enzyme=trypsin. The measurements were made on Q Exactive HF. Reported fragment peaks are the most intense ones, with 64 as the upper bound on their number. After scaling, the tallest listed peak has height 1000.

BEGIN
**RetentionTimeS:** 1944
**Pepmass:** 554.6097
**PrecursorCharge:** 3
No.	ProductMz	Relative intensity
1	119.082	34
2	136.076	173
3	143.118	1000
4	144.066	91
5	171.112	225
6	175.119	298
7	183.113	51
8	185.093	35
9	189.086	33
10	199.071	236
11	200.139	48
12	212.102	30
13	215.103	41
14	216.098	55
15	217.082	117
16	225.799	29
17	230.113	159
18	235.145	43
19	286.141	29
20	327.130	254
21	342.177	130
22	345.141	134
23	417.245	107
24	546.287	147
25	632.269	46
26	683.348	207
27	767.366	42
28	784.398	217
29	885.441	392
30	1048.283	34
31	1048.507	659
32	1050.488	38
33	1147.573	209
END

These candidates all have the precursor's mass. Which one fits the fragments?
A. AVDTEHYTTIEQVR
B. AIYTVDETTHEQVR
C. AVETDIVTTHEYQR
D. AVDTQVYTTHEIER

D, peptide AVDTQVYTTHEIER. Totals of matched b and y ions: 3 for A, 1 for B, 2 for C and 11 for D.

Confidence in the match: firm
Labelled peaks:
- 175.119: y1
- 417.245: y3
- 546.287: y4
- 683.348: y5
- 342.177: y5++
- 784.398: y6
- 885.441: y7
- 1048.507: y8
- 1147.573: y9
- 171.112: b2
- 286.141: b3
- 767.366: y6-NH3
- 143.118: a2
- 189.086: DT-CO internal
- 199.071: DT-H2O internal
- 212.102: TQ-H2O internal
- 215.103: VD internal
- 217.082: DT internal
- 230.113: TQ internal
- 327.130: DTQ-H2O internal
- 345.141: DTQ internal
- 136.076: imm(Y)